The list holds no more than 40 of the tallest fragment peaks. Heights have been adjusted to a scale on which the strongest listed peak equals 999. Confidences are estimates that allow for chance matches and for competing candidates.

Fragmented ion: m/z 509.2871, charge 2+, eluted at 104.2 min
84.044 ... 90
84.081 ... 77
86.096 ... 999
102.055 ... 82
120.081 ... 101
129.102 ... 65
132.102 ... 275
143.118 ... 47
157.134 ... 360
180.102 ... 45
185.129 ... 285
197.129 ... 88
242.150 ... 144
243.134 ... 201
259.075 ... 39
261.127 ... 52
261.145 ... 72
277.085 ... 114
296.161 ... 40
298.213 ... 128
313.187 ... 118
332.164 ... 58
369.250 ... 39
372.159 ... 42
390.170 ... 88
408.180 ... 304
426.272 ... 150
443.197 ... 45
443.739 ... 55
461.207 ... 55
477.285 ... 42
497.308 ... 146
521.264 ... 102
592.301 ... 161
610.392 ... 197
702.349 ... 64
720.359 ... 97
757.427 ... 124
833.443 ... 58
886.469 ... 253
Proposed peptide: ALLQALM(ox)EL
Certainty: 0.99
Chemical formula: C45H80N10O14S | Theoretical neutral mass: 1016.5576 Da | Precursor mass error: +2.0 ppm | Intensity explained: 88% | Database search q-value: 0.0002 | Protein match: Protein HGH1 homolog (HGH1, Q9BTY7) | Residues: 63-71 | Protein's organism: Homo sapiens | Order taken from the database: A1-L2
Fragment annotation:
84.044 ... 90 imm. E-H2O
84.081 ... 77 ?
86.096 ... 999 imm. L/I
102.055 ... 82 imm. E
120.081 ... 101 ?
129.102 ... 65 ?
132.102 ... 275 y1
143.118 ... 47 ?
157.134 ... 360 a2
180.102 ... 45 ?
185.129 ... 285 b2
197.129 ... 88 ?
242.150 ... 144 internal LQ
243.134 ... 201 y2-H2O
259.075 ... 39 internal M(ox)E-H2O
261.127 ... 52 internal LM(ox)
261.145 ... 72 y2
277.085 ... 114 internal M(ox)E
296.161 ... 40 ?
298.213 ... 128 b3
313.187 ... 118 internal LQA
332.164 ... 58 internal ALM(ox)
369.250 ... 39 ?
372.159 ... 42 ?
390.170 ... 88 y3-H2O
408.180 ... 304 y3
426.272 ... 150 b4
443.197 ... 45 ?
443.739 ... 55 ?
461.207 ... 55 internal ALM(ox)E
477.285 ... 42 parent-CH4SO²⁺
497.308 ... 146 b5
521.264 ... 102 y4
592.301 ... 161 y5
610.392 ... 197 b6
702.349 ... 64 y6-H2O
720.359 ... 97 y6
757.427 ... 124 b7
833.443 ... 58 y7
886.469 ... 253 b8

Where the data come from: Organism(s): Homo sapiens. Sample conditions: run type: fraction series; strain: SK-N-MC expressing HLA-A*02:01; material: cells; health: Ewing sarcoma; treatment: interferon gamma; dose: 100 IU/mL; time: 24 h; extract: HLA class I peptides (bb7.2 immunoprecipitation); fraction: 6. No protease was used to prepare these peptides. How were the spectra acquired? On Orbitrap Fusion, using HCD.